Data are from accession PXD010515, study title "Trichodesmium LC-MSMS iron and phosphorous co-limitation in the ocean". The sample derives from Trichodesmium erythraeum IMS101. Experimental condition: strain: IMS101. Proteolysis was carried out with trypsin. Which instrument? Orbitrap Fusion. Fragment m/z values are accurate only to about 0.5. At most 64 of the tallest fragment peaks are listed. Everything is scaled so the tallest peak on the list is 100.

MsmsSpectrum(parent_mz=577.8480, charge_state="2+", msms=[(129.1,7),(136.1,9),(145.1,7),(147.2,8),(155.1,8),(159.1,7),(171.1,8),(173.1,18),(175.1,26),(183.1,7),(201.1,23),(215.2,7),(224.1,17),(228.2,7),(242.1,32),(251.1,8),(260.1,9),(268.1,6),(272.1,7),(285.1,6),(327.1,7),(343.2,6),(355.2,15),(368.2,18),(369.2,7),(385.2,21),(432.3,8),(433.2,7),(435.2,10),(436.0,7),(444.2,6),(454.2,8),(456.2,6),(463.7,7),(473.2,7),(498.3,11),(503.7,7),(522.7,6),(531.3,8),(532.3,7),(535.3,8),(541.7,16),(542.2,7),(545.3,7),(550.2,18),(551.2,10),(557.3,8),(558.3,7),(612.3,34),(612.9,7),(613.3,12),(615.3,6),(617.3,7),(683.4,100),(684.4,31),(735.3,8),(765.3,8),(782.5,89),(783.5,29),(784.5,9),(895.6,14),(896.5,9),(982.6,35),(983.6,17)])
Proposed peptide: ATSLVANLPIR - 99%
Modifications: none
Elemental formula: C51H91N15O15
Matched intensity: 59%
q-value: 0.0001
Protein: Cell division topological specificity factor (minE, Q10Z39)
Residues whose order the peaks leave open: A1-T2, P9-I10
Peak annotations: a2 145.1, b2-H2O 155.1, b2 173.1, y1 175.1, b3-H2O 242.1, b3 260.1, b4-H2O 355.2, y3-NH3 368.2, y3 385.2, b5-H2O 454.2, y4 498.3, y5 612.3, y6 683.4, y6 M+1 684.4, y7 782.5, y7 M+1 783.5, y8 895.6, y8 M+1 896.5, y9 982.6, y9 M+1 983.6